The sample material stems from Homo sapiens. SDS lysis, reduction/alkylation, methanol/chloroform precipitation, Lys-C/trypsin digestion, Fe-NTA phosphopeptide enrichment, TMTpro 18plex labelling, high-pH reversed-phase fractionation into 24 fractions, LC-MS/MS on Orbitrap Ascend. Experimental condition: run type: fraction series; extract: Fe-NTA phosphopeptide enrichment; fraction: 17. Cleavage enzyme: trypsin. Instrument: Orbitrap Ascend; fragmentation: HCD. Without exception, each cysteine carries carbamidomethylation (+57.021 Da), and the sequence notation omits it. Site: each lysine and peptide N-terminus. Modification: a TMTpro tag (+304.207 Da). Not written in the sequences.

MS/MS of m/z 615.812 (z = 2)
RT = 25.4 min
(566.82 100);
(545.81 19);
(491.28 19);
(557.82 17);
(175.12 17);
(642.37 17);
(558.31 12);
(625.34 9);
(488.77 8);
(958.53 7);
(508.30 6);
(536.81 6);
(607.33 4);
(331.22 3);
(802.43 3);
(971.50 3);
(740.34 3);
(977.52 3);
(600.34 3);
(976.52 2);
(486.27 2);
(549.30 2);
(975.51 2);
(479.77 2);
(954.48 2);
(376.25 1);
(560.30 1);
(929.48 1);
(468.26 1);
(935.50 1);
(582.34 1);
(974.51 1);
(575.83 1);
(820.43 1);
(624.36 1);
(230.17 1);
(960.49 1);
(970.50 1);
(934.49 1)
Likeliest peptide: ADS[Phospho]IERR (prob. 99%)
PTMs: phosphorylation on S3
Explained intensity: 60%
Bond coverage: 4 of 6
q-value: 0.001
Protein: Spectrin beta chain, non-erythrocytic 2 (SPTBN2, O15020)
Protein positions: 1253-1259
Species: Homo sapiens
Observed mass: 1229.609 Da
Stretches of unproven order: S3-E5
Peak annotations:
175.12 → y1
331.22 → y2
376.25 → b1
479.77 → b6-H3PO4 2+
491.28 → b2
560.30 → b3-H3PO4
566.82 → precursor-H3PO4 2+
642.37 → y5-H3PO4
740.34 → y5
802.43 → b5-H3PO4
958.53 → b6-H3PO4